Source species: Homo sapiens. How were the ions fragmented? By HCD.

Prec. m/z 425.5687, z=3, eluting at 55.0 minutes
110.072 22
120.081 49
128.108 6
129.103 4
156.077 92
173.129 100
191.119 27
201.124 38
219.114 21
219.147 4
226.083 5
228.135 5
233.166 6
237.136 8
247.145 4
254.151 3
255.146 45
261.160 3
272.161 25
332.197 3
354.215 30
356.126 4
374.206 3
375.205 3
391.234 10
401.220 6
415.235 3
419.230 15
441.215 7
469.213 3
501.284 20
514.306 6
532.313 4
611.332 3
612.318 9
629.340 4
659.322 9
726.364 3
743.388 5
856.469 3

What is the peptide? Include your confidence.
1. TVAFLNQFVVH [99%]

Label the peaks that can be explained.
110.072 is H immonium | 120.081 is F immonium | 156.077 is y1 | 173.129 is a2 | 191.119 is AF-CO internal | 201.124 is b2 | 219.114 is AF internal | 228.135 is LN internal | 233.166 is FL-CO internal | 237.136 is y2-H2O | 247.145 is FV internal | 254.151 is b3-H2O | 255.146 is y2 | 261.160 is FL internal | 272.161 is b3 | 332.197 is AFL internal | 354.215 is y3 | 375.205 is FLN internal | 391.234 is a4 | 401.220 is b4-H2O | 419.230 is b4 | 501.284 is y4 | 514.306 is b5-H2O | 532.313 is b5 | 612.318 is y5-NH3 | 629.340 is y5 | 726.364 is y6-NH3 | 743.388 is y6 | 856.469 is y7